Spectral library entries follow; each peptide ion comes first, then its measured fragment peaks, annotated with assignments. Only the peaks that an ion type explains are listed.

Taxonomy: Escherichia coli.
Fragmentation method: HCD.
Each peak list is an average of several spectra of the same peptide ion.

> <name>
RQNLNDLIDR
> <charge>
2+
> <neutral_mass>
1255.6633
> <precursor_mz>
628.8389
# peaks
87.056 / 60 immonium N
101.072 / 81 immonium Q
112.087 / 145 immonium R-NH3
157.109 / 170 y1-H2O
158.092 / 91 y1-NH3
175.119 / 1000 y1
273.120 / 121 y2-NH3
516.315 / 402 y4
620.327 / 685 precursor-NH3(2+)
724.338 / 118 b6-NH3
741.364 / 482 b6
854.449 / 129 b7
967.536 / 69 b8
1082.560 / 332 b9
1100.573 / 111 y9
END
Confidence: confident, 99%

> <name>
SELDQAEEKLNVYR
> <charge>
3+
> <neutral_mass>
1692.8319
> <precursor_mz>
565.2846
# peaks
175.120 / 273 y1
189.088 / 1000 a2
201.125 / 253 internal-LD-CO
217.082 / 778 b2
229.119 / 200 internal-LD
244.095 / 266 internal-DQ
338.185 / 153 y2
357.178 / 125 internal-LDQ
551.298 / 299 y4
561.306 / 247 y9(2+)
616.330 / 203 y10-H2O(2+)
616.823 / 435 y10-NH3(2+)
625.337 / 208 y10(2+)
664.383 / 369 y5
682.848 / 535 y11(2+)
739.391 / 611 y12(2+)
792.479 / 226 y6
921.521 / 266 y7
1050.565 / 259 y8
1121.602 / 238 y9
END
Confidence: confident, 99%